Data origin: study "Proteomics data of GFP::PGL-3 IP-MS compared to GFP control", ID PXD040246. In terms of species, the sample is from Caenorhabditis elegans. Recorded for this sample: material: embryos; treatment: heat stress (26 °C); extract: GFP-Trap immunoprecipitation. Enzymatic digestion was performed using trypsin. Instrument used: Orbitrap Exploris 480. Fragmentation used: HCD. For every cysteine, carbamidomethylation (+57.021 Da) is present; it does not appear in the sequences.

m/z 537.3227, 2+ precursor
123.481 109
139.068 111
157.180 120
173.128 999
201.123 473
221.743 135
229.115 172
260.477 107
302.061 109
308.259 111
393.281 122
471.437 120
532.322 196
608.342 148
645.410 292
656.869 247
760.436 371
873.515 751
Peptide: TVIDILMLR
Assignment confidence: almost certain, 99%
Alternative assignments: -
PTMs: none; Bond coverage: 4 of 8; Source protein: Vacuolar protein sorting-associated protein 18 homolog (vps-18, Q23194); Taxon: Caenorhabditis elegans; Neutral mass: 1072.631 Da
Assigned peaks: 173.128 [a2+], 873.515 [y7+], 201.123 [b2+], 760.436 [y6+], 645.410 [y5+], 532.322 [y4+], 229.115 [int ID]